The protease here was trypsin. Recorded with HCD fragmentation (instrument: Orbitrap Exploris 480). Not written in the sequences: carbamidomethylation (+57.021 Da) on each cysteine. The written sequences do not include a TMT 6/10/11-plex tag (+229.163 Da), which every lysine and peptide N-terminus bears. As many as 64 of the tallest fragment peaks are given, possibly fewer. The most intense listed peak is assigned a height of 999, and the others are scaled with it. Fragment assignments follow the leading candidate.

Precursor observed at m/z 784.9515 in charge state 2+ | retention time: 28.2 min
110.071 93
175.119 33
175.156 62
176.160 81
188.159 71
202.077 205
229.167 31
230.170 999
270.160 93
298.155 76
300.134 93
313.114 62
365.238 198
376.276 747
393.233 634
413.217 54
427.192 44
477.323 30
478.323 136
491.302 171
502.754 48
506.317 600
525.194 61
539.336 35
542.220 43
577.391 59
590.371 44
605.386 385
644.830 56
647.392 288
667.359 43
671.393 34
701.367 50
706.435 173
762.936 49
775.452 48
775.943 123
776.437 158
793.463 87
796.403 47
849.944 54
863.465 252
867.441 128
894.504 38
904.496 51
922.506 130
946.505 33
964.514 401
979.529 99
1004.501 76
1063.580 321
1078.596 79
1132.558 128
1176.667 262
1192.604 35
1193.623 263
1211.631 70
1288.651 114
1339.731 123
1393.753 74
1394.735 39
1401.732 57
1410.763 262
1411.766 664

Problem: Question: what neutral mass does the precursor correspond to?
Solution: The neutral mass is 1567.888 Da, from (m/z − 1.00728) × 2.

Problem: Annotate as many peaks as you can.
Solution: 230.17 is cleaved tag | 365.24 is a1 | 376.28 is y1 | 393.23 is b1 | 478.32 is a2 | 491.30 is y2 | 506.32 is b2 | 577.39 is a3 | 590.37 is y3 | 605.39 is b3 | 647.39 is y4 | 706.44 is b4 | 775.45 is b5-H2O | 775.94 is prec-H2O 2+ | 776.44 is y5 | 793.46 is b5 | 863.47 is y6 | 904.50 is b6-H2O | 922.51 is b6 | 946.51 is y7-H2O | 964.51 is y7 | 979.53 is b7 | 1063.58 is y8 | 1078.60 is b8 | 1176.67 is y9 | 1193.62 is b9

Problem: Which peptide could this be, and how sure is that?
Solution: YIVTSEGVDK
Probability correct: 99%
Alternative assignments: none in contention

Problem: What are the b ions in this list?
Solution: b1, b2, b3, b4, b5, b6, b7, b8 and b9.

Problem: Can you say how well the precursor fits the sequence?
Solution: With a calculated m/z of 784.9504, the error comes to +1.4 ppm.

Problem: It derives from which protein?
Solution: 1,2-phenylacetyl-CoA epoxidase subunit B (EU348_20030, A0A411DSN4, Chryseobacterium indologenes), residues 57 to 66 (other genes whose proteins hold it: 1).